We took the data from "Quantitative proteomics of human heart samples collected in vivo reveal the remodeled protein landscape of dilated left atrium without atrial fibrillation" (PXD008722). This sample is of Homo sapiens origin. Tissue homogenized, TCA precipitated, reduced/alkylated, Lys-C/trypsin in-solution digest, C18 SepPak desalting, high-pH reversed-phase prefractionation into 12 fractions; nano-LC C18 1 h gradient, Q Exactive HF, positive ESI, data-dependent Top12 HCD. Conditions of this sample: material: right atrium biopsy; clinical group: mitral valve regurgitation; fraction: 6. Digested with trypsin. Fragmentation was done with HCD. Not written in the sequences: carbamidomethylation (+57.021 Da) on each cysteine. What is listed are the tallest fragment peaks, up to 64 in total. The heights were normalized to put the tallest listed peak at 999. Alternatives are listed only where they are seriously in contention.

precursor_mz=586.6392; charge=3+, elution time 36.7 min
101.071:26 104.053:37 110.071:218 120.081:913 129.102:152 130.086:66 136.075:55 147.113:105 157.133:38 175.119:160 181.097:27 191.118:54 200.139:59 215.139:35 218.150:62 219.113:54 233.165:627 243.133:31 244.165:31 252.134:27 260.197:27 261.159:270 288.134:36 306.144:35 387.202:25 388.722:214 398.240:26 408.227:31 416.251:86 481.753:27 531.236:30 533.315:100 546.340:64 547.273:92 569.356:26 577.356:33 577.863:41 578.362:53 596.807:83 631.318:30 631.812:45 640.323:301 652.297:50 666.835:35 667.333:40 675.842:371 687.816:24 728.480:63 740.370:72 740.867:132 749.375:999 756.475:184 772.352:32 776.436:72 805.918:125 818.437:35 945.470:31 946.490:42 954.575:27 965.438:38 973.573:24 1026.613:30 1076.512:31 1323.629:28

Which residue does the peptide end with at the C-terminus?
The residue is arginine (R).

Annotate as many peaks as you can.
imm(M) 104.053, imm(F) 120.081, y1 175.119, int(FA-28) 191.118, int(FA) 219.113, a2 233.165, b2 261.159, int(FAS-18) 288.134, int(FAS) 306.144, y6^2 388.722, b3 408.227, y8^2 481.753, y4 533.315, y9^2 547.273, y10^2 596.807, y5-17 631.318, y11-17^2 631.812, y11^2 640.323, y12-18^2 666.835, y12-17^2 667.333, y12^2 675.842, y13-18^2 740.370, y13-17^2 740.867, y13^2 749.375, y6 776.436, y14^2 805.918, y8-17 945.470, y9-17 1076.512

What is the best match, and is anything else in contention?
- FLFASVMADKDTTRR (confidence 99%)